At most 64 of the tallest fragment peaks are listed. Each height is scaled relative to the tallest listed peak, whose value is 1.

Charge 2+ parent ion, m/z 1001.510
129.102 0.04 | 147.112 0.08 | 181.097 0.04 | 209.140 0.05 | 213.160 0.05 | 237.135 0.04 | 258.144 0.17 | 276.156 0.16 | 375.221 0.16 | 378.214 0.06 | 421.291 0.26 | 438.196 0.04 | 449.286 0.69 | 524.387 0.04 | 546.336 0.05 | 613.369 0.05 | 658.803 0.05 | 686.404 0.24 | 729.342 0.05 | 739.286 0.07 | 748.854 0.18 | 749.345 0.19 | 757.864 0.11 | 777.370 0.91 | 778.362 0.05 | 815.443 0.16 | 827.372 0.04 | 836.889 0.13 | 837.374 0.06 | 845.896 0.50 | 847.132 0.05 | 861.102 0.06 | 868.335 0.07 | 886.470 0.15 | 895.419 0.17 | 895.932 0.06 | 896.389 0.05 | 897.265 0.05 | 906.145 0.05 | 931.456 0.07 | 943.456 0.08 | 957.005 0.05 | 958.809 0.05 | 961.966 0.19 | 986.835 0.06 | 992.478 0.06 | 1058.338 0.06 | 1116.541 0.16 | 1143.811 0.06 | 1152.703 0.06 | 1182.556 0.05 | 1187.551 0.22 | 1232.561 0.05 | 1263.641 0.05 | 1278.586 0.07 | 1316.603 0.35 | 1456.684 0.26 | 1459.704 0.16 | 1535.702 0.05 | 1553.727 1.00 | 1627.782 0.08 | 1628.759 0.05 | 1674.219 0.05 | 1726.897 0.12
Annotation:
129.102 y1-H2O
147.112 y1
209.140 internal VH-CO
213.160 b2
237.135 internal VH
258.144 y2-H2O
276.156 y2
375.221 y3
421.291 a4
438.196 internal PPQD
449.286 b4
546.336 b5
658.803 b12^2+
686.404 y6
748.854 b14-H2O^2+
749.345 b14-NH3^2+
757.864 b14^2+
777.370 y14^2+
815.443 y7
836.889 y15-H2O^2+
837.374 y15-NH3^2+
845.896 y15^2+
886.470 b8
895.419 y16^2+
943.456 y17-NH3^2+
1116.541 y10
1187.551 b11
1316.603 b12
1456.684 y13
1535.702 y14-H2O
1553.727 y14
1627.782 b15
1726.897 b16
ID: VLVHPPQDGEDEPTLVQ[+0.9840]K (99%)
Modified residues: deamidation on Q17
Molecular formula: C88H140N22O31
Theoretical neutral mass: 2001.0055 Da
Explained intensity: 78%
Protein match: ATP-dependent Clp protease proteolytic subunit, mitochondrial (CLPP, Q16740)
Position in protein: 244-261
Precursor neutral mass: 2001.005 Da
Residues the ladder does not order: V1-L2, P6-D8, G9-D11, P13-T14

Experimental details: Sample organism: Homo sapiens. The sample: run type: fraction series; strain: HEK293; material: cells; fraction: 09. The peptides result from digestion with trypsin. The data were collected using HCD fragmentation.